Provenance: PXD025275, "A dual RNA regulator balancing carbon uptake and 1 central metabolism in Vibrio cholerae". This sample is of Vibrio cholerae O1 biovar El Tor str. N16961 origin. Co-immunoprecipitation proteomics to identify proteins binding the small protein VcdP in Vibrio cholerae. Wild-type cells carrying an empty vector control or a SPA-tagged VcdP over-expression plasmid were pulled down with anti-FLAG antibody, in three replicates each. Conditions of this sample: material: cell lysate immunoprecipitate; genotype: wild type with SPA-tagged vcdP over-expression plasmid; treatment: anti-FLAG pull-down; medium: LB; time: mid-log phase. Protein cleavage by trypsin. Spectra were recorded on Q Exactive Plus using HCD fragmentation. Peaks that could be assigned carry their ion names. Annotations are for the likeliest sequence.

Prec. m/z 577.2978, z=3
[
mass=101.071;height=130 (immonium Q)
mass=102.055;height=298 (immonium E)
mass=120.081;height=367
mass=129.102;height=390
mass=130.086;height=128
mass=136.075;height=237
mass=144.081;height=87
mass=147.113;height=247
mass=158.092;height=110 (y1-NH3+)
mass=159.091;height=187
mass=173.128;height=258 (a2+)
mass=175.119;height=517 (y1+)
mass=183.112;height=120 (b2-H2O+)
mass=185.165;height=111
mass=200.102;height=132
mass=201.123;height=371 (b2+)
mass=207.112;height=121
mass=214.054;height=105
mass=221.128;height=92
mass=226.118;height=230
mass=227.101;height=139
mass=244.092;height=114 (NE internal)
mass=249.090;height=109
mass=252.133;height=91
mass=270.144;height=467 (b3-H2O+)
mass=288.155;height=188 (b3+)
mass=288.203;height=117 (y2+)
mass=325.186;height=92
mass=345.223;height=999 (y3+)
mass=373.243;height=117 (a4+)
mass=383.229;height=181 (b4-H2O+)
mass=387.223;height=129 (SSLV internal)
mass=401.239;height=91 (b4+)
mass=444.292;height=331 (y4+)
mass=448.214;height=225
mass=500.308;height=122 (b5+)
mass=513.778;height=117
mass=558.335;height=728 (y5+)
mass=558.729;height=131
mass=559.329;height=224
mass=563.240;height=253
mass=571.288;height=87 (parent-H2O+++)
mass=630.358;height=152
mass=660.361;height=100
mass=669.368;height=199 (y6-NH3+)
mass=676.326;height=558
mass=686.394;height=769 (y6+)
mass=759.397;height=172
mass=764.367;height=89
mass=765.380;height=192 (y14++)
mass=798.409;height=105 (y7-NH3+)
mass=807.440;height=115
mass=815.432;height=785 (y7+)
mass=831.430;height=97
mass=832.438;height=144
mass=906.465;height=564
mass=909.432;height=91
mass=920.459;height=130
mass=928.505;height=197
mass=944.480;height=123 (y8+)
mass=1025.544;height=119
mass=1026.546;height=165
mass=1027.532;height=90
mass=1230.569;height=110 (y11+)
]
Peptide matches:
1) LSSLVGDNEEQNVGIR | 99%
Molecular formula: C71H120N22O28; Bond coverage: 12 of 15; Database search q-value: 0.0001; Measured neutral mass: 1728.872 Da; Order not shown by the fragments: L1-S2, G6-N8